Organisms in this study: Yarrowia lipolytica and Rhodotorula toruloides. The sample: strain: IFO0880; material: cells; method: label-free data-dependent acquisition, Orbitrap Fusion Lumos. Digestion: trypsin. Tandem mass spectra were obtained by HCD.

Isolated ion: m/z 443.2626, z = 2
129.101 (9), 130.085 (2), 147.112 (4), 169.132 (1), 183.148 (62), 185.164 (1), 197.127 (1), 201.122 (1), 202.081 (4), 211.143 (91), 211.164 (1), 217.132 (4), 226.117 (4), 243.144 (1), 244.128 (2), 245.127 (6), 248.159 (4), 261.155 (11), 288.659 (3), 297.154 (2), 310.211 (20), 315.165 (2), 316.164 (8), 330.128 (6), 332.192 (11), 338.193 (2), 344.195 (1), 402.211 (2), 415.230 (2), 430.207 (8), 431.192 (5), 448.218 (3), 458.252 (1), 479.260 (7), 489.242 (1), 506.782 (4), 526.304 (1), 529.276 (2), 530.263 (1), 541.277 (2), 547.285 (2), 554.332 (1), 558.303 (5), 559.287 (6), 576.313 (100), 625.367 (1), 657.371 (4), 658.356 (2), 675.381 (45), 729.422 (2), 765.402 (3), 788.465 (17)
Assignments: y1 at 147.112 | y2 at 261.155 | y3 at 332.192 | y4 at 479.260 | y5 at 576.313 | y5^2+ at 288.659 | y6 at 675.381 | y6^2+ at 338.193 | y7 at 788.465 | b2 at 211.143 | b3 at 310.211 | b5 at 554.332 | b6 at 625.367 | y1-H2O at 129.101 | y1-NH3 at 130.085 | y2-H2O at 243.144 | y2-NH3 at 244.128 | y3-NH3 at 315.165 | y5-NH3 at 559.287 | y6-NH3 at 658.356 | a2 at 183.148 | VP-CO internal at 169.132 | VP internal at 197.127 | PF-CO internal at 217.132 | PF internal at 245.127 | PFA internal at 316.164 | VPF internal at 344.195 | VPFA internal at 415.230 | PFAN internal at 430.207
Assignment: PLVPFANK
Conf.: near certain, 99%
PTMs: none; Share of listed intensity explained: 88%; Bonds covered: 7 of 7; Order taken from the database: none